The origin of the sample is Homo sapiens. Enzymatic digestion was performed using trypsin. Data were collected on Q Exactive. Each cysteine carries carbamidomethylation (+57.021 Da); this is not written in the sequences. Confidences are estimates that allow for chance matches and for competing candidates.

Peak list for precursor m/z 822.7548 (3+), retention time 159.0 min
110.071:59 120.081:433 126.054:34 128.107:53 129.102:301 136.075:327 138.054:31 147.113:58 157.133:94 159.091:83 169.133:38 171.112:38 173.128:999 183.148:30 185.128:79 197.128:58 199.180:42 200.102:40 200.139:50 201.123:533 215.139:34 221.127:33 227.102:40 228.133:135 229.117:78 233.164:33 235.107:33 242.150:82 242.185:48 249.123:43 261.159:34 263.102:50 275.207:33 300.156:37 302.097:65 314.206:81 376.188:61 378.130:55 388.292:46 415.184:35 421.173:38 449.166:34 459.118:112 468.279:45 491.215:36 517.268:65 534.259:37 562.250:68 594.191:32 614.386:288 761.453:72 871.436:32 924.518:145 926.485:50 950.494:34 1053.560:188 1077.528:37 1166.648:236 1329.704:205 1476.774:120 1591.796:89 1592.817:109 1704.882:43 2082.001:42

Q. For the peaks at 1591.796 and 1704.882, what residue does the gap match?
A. Difference 113.086, in line with leucine or isoleucine (L/I) (residue mass 113.084).

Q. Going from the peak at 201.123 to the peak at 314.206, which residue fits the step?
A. Subtraction gives 113.083, which matches the residue mass of leucine or isoleucine (L/I) (113.084).

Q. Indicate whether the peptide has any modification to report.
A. No modifications to list.

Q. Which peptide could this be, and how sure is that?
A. SILADDFLDFYLEYFPELKK
Confidence: 99%

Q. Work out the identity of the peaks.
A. a2 = 173.128; b2 = 201.123; imm F = 120.081; imm Y = 136.075; y1-H2O = 129.102; y5 = 614.386; y9 = 1166.648; y10 = 1329.704; y8 = 1053.560; y7 = 924.518; y11 = 1476.774; int(LA-CO) = 157.133; y12 = 1591.796; b3 = 314.206; int(LA) = 185.128; int(LD) = 229.117; y6 = 761.453; int(ADD) = 302.097; int(DFL) = 376.188; y1 = 147.113; int(DDF) = 378.130; y14 2+ = 926.485; int(DF) = 263.102; int(LK) = 242.185; y3 = 388.292; int(PELK) = 468.279; y13 = 1704.882; y16 = 2082.001; int(PE) = 227.102; int(LAD) = 300.156; int(DDFL) = 491.215; int(LADD) = 415.184; int(FL) = 261.159; int(ADDF) = 449.166; int(DF-CO) = 235.107; y2 = 275.207; int(FL-CO) = 233.164

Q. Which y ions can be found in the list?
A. y1, y2, y3, y5, y6, y7, y8, y9, y10, y11, y12, y13, y14 and y16.

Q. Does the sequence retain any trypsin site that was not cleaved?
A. Count: 1. Location: after K19.